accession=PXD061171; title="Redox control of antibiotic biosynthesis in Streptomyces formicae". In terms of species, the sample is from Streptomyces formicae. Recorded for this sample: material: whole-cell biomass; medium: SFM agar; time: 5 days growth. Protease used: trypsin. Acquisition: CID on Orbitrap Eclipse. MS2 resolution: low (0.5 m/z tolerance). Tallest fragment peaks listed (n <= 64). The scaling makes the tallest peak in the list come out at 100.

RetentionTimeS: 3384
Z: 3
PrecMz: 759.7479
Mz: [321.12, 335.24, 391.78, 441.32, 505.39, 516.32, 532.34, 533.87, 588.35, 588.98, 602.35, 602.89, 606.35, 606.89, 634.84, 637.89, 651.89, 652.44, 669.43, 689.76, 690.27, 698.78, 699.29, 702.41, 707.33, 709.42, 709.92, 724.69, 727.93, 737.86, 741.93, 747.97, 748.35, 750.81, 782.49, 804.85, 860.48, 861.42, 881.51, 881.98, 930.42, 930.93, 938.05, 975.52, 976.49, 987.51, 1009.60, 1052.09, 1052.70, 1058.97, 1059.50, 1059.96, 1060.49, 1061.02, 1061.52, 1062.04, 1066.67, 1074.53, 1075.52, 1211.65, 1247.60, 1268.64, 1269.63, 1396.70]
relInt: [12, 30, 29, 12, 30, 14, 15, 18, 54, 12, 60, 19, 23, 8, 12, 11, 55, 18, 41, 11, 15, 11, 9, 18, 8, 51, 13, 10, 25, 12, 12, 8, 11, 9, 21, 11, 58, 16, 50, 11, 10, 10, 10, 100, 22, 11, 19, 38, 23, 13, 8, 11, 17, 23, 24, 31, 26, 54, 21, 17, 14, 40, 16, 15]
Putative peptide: (+304.21)-LGGHIVQGHVDGTGEIVER
How sure: near certain
Chemical formula: C92[13C]7H162N28[15N]2O31
Precursor error: +0.9 ppm
Intensity explained: 73%
Protein match: Riboflavin synthase (KY5_1193c, A0A291Q3A3)
Species: Streptomyces formicae
Stretches of unproven order: G14-E15
Labelled peaks: 516.32 [y4+], 702.41 [y6+], 860.48 [y8+], 975.52 [y9+], 1074.53 [y10+], 1211.65 [y11+], 606.35 [y11++], 1268.64 [y12+], 634.84 [y12++], 1396.70 [y13+], 698.78 [y13++], 748.35 [y14++], 804.85 [y15++], 930.42 [y18++], 532.34 [b3+], 669.43 [b4+], 335.24 [b4++], 782.49 [b5+], 391.78 [b5++], 441.32 [b6++], 1009.60 [b7+], 505.39 [b7++], 1066.67 [b8+], 533.87 [b8++], 602.35 [b9++], 651.89 [b10++], 709.42 [b11++], 737.86 [b12++], 588.35 [b15+++], 938.05 [b16++], 987.51 [b17++], 1052.09 [b18++], 881.51 [b15++ or b6+], 861.42 [y8+ iso1], 976.49 [y9+ iso1], 1075.52 [y10+ iso1], 1269.63 [y12+ iso1]